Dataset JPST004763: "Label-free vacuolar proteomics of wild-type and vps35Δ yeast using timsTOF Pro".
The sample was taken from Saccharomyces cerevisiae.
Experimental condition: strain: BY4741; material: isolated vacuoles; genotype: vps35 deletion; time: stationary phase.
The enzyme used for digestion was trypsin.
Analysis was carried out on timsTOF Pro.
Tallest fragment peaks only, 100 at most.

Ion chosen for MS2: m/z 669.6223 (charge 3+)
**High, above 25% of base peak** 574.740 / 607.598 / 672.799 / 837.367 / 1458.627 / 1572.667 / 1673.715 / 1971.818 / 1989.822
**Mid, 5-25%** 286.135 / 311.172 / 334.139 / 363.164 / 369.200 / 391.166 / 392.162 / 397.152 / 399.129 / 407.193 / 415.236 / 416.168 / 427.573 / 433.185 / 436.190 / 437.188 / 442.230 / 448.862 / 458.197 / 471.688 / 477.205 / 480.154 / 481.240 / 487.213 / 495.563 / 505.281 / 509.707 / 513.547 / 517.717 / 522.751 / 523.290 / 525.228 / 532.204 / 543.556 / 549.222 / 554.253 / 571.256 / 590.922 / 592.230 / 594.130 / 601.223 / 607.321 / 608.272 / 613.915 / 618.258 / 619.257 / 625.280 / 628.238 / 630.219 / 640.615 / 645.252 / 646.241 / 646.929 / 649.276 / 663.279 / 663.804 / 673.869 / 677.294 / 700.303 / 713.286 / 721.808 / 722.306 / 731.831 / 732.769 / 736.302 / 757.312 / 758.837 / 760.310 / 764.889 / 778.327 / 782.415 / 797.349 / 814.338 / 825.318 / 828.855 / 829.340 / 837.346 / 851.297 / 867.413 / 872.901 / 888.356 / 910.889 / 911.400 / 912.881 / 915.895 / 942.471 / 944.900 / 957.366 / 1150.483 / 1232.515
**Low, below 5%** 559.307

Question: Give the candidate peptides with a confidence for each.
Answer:
#1 ADFTNNPVNGYNESDHGR (confident)

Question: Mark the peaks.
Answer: 286.135: y5^2; 311.172: int. NPV; 334.139: b3; 363.164: int. FTN; 369.200: y3; 477.205: int. FTNN; 517.717: y9^2; 532.204: b5-NH3; 549.222: b5; 571.256: y5; 574.740: y10^2; 607.598: y16^3; 645.252: b6-H2O; 646.241: b6-NH3; 663.279: b6; 663.804: y12-H2O^2; 672.799: y12^2; 700.303: y6; 778.327: y14-NH3^2; 814.338: y7; 828.855: y15-NH3^2; 837.367: y15^2; 888.356: b16^2; 910.889: y16^2; 1458.627: y13; 1572.667: y14; 1673.715: y15